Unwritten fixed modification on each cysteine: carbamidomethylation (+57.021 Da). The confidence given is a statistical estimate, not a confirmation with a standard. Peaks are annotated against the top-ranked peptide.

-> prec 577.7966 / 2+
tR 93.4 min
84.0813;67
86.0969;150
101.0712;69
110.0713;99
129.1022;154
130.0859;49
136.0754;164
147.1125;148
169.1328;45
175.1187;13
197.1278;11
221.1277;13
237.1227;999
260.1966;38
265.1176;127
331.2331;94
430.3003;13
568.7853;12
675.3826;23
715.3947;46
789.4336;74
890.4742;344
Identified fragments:
y_1: 147.1125
y_2: 260.1966
y_3: 331.2331
y_4: 430.3003
y_6: 675.3826
y_7: 789.4336
y_8: 890.4742
b_2: 265.1176
y_1-H2O: 129.1022
y_1-NH3: 130.0859
a_2: 237.1227
prec-H2O++: 568.7853
immonium K-NH3: 84.0813
immonium L/I: 86.0969
immonium Y: 136.0754
First choice: TYTNNMVALK
Conf.: high
Mods: none | Chemical formula: C50H83N13O16S | Mass error: -1.3 ppm | Intensity explained: 89% | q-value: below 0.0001 | Residues whose order the peaks leave open: T1-Y2, N5-M6

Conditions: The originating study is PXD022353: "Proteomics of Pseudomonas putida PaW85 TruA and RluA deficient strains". Species sampled: Pseudomonas putida KT2440. The sample: strain: PaW85 (KT2440 isogenic); material: whole cells; genotype: wild type; medium: M9 glucose + casamino acids; time: mid-log phase. Digestion protease: trypsin. Tandem mass spectra were obtained on LTQ Orbitrap XL.